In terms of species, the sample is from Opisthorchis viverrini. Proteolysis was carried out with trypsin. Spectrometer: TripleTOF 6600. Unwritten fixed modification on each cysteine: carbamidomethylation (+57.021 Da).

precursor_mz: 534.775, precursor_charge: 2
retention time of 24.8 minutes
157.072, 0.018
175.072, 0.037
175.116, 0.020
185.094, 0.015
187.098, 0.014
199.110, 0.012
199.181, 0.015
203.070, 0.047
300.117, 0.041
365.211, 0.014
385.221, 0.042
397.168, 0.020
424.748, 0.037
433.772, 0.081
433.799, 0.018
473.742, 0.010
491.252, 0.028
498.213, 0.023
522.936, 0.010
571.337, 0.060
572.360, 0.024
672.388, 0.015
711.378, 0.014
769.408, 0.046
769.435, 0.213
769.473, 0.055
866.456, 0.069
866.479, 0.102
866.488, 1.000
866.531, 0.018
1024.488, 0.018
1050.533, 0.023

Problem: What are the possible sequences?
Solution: SDPPTPWLR
How sure: 99%

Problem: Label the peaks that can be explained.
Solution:
ion	m/z
y7	866.49
y6	769.44
y4	571.34
b2	203.07
y6 2+	385.22
b3	300.12
a2	175.07
y7-H2O 2+	424.75
y8 2+	491.25
b5	498.21
y1	175.12
b4	397.17
y5	672.39
internal PT	199.11